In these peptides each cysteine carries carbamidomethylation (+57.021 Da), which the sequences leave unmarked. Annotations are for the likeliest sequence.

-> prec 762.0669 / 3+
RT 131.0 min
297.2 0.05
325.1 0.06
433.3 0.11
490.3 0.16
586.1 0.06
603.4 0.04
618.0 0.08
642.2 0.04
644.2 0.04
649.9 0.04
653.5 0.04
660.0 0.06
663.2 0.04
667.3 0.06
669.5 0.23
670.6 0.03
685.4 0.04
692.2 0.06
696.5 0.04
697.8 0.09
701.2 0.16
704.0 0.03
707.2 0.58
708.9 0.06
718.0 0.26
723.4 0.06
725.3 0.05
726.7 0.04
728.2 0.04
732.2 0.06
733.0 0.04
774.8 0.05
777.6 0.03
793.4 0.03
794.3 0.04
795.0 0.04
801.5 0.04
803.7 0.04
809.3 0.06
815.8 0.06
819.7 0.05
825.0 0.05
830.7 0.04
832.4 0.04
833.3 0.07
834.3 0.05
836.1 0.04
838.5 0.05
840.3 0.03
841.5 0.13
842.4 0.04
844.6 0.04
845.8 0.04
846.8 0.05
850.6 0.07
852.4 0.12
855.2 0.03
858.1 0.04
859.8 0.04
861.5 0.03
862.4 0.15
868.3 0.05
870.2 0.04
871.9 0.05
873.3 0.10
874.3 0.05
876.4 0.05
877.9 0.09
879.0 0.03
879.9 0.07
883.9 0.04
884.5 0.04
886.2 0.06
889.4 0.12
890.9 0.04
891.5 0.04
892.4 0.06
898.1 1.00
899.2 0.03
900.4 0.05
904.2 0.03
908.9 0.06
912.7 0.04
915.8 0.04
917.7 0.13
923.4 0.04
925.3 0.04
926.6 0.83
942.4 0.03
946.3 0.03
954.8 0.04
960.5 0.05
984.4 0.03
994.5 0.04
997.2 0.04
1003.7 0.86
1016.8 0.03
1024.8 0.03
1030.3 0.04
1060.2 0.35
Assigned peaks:
433.3	y4
490.3	y5
603.4	y6
618.0	b16+++
669.5	b18+++
707.2	b19+++
718.0	b12++
841.5	b14++
889.4	b15-H2O++ or b15-NH3++
898.1	b15++
917.7	b16-H2O++
926.6	b16++
1003.7	b18++
1060.2	b19++
First choice: DMKLLNVLSRYTSCIGPGLF
Assignment confidence: firm
Intensity explained: 54%
Bond coverage: 6 of 19
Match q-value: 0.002
Source protein: Probable 5-methyltetrahydropteroyltriglutamate--homocysteine methyltransferase (met26, Q9UT19)
Residues whose order the peaks leave open: D1-T12, S13-C14, P17-G18

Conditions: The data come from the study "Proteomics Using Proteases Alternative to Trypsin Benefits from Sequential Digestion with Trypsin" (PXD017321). The material is from Schizosaccharomyces pombe OY26. Fragmentation: CID; instrument: LTQ Orbitrap Elite. Fragments were measured at unit resolution, so match them within 0.5 m/z.